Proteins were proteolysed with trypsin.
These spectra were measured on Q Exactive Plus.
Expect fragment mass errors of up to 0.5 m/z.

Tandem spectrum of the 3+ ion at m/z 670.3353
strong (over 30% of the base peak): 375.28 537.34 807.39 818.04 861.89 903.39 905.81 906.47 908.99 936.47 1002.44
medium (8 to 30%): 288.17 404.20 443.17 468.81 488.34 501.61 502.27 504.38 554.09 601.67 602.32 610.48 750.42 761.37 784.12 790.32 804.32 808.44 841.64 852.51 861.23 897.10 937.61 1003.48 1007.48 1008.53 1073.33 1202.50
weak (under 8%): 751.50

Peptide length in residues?
18 amino acid residues.

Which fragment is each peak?
m/z 288.17: y2
m/z 375.28: y3
m/z 404.20: y7++
m/z 443.17: b4
m/z 468.81: y8++
m/z 488.34: y4
m/z 501.61: b9++
m/z 504.38: y9++
m/z 537.34: b10++
m/z 554.09: y10++
m/z 610.48: y11++
m/z 750.42: y6
m/z 751.50: y6 isotope
m/z 761.37: b14++
m/z 784.12: y14++
m/z 790.32: b7
m/z 807.39: y7
m/z 808.44: y7 isotope
m/z 818.04: b15++
m/z 841.64: y15++
m/z 852.51: b16-H2O++
m/z 861.89: b16++
m/z 897.10: y16-H2O++
m/z 903.39: b8
m/z 905.81: y16++
m/z 908.99: b17-H2O++
m/z 936.47: y8
m/z 937.61: y8 isotope
m/z 1002.44: b9
m/z 1003.48: b9 isotope
m/z 1007.48: y9
m/z 1008.53: y9 isotope
m/z 1202.50: b11

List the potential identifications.
1. VVEDPSYIVAEGDM[Oxidation]LSIR (99%)

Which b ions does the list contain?
b4, b7, b8, b9, b10, b11, b14, b15 and b16.

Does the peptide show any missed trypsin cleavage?
No missed cleavages.